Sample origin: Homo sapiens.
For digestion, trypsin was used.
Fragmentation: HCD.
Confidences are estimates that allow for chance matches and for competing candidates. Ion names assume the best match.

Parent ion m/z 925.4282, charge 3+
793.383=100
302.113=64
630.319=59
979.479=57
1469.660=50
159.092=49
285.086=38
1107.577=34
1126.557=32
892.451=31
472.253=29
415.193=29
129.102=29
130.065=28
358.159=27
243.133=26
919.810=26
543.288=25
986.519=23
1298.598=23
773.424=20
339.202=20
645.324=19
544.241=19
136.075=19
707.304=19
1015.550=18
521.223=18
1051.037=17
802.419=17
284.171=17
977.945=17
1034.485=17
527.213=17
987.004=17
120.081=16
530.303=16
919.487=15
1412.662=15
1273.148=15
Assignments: 284.171 is y2, 472.253 is y4, 543.288 is y5, 630.319 is y6, 793.383 is y7, 892.451 is y8, 979.479 is y9, 1126.557 is y10, 1298.598 is y12, 1469.660 is y14, 302.113 is b2, 415.193 is b3, 544.241 is b4, 707.304 is b5, 129.102 is y1-H2O, 243.133 is int. LE, 358.159 is int. DLE, 521.223 is int. DLEY, 120.081 is immonium F, 136.075 is immonium Y, 159.092 is immonium W
Plausible peptides:
1. WDLEYLQENIGNGDFSVYSASTHK picked at isotope +1 [outside chance, 30%]
2. WDLEYLQ[Deamidated]ENIGNGDFSVYSASTHK [outside chance, 30%]
3. WDLEYLQEN[Deamidated]IGNGDFSVYSASTHK [outside chance, 30%]
4. another sequence or form [outside chance, 10%]
Protein: Hypoxia-inducible factor 1-alpha inhibitor (HIF1AN, Q9NWT6); Organism: Homo sapiens